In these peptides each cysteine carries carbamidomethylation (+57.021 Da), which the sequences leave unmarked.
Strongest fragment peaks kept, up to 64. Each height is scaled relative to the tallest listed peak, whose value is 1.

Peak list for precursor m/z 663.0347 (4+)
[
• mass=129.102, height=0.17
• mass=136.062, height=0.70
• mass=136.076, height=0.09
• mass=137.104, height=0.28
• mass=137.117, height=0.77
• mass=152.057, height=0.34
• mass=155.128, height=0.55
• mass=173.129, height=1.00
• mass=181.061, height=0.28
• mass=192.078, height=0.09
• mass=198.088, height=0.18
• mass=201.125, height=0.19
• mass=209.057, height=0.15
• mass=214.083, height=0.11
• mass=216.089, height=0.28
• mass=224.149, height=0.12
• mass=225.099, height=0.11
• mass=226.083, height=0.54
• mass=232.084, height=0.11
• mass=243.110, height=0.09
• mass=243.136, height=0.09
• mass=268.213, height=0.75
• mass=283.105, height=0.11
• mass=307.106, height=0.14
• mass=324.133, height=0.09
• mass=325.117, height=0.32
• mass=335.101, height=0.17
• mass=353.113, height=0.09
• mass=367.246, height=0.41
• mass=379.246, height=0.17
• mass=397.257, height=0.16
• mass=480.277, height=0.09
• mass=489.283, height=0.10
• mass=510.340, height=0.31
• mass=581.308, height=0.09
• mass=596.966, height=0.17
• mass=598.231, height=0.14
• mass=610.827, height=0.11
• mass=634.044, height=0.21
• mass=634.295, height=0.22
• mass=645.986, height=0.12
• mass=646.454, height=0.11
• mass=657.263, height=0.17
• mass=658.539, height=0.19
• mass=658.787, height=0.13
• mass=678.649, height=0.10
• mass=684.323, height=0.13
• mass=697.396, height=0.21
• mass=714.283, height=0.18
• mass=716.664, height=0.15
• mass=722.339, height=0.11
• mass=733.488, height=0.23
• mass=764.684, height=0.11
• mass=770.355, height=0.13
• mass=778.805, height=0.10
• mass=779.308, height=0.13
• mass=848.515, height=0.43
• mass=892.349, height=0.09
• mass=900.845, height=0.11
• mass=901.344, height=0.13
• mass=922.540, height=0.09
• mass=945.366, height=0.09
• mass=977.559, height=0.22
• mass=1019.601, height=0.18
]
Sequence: QNGS(ph)NDSDR(+10)YSDNEEDSK(+8)IELK(+8) (prob. 0.55); else QNGSNDSDR(+10)YS(ph)DNEEDSK(+8)IELK(+8) (prob. 0.20); else QNGSNDS(ph)DR(+10)YSDNEEDSK(+8)IELK(+8) (prob. 0.20)
Too few site-determining ions to place the modification firmly.
Source protein: Lamina-associated polypeptide 2, isoforms beta/gamma (TMPO, P42167) | Position in protein: 174-195
Labelled peaks (top candidate):
136.08,immonium Y
137.12,y1-H2O
155.13,y1
225.10,b2-H2O
226.08,b2-NH3
243.11,b2
268.21,y2
283.11,b3-NH3
367.25,y6++
379.25,y3-H2O
397.26,y3
480.28,y8-H2O++
489.28,y8++
510.34,y4
598.23,b6-H3PO4
610.83,y10++
646.45,y5
658.54,precursor-H2O++++
658.79,precursor-NH3++++
733.49,y6
848.52,y7
977.56,y8

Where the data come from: Organism(s): Homo sapiens. The mass spectrometer was Orbitrap Fusion.